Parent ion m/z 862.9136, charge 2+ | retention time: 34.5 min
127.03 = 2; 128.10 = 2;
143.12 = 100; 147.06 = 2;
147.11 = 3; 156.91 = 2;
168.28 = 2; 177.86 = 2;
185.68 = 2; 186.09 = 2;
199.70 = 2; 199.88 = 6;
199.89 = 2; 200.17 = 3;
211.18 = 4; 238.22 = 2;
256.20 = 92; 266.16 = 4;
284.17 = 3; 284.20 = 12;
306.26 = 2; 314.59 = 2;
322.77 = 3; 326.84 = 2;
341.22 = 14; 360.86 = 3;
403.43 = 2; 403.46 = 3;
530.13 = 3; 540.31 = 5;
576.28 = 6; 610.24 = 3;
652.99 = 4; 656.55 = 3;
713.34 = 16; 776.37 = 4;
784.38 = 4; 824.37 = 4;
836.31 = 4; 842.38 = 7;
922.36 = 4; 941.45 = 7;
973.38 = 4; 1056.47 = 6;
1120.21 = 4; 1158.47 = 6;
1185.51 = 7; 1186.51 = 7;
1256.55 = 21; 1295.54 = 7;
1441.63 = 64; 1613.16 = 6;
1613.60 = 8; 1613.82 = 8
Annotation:
147.11 y1 +K
284.17 y2 +H
576.28 y4 +EY
713.34 y5 +H
842.38 y6 +E
941.45 y7 +V
1056.47 y8 +D
1185.51 y9 +E
1256.55 y10 +A
1441.63 y12 +GQ
284.20 b2 +[+57.0215]-LI
341.22 b3 +G
540.31 b5 +QA
784.38 b7 +ED
266.16 y2-H2O
824.37 y6-H2O
143.12 a1
256.20 a2
186.09 GQ internal
1186.51 y9+i
Proposed peptide: [+57.0215]-LIGQAEDVEHEYHK 70%

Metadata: Taxonomy: Schistosoma mansoni. Conditions of this sample: material: esophageal fragment of adult worm; time: adult, 45 days after mouse infection. Digested with trypsin. These spectra were measured on Q Exactive HF.